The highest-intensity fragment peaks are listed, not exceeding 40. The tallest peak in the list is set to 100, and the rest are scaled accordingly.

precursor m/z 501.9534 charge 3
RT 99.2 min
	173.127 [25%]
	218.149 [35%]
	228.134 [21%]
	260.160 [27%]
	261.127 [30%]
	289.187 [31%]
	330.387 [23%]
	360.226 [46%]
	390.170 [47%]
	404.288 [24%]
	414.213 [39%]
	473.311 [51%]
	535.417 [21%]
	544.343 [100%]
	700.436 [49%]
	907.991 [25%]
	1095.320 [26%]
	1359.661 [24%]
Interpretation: M[+15.9949]LEITSLGVAIAAAK
Match probability: 0.99
Mods: oxidation on M1; Theoretical neutral mass: 1502.8378 Da; Precursor mass error: +0.4 ppm; Matched intensity: 64%; Bonds covered: 8 of 14; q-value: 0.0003; Stretches of unproven order: M1-L2, I4-L7, G8-V9, A14-K15
Peak labels: y2 at 218.149, y3 at 289.187, y4 at 360.226, y5 at 473.311, y6 at 544.343, y8 at 700.436, b2 at 261.127, b3 at 390.170, GVA internal at 228.134

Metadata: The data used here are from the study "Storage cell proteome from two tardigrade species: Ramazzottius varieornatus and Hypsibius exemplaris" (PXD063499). Organisms in this study: Ramazzottius varieornatus and Hypsibius exemplaris. The sample: material: storage cells; treatment: starved 48 h. Cleavage enzyme: trypsin. MS/MS on Orbitrap Exploris 480, fragmentation by HCD.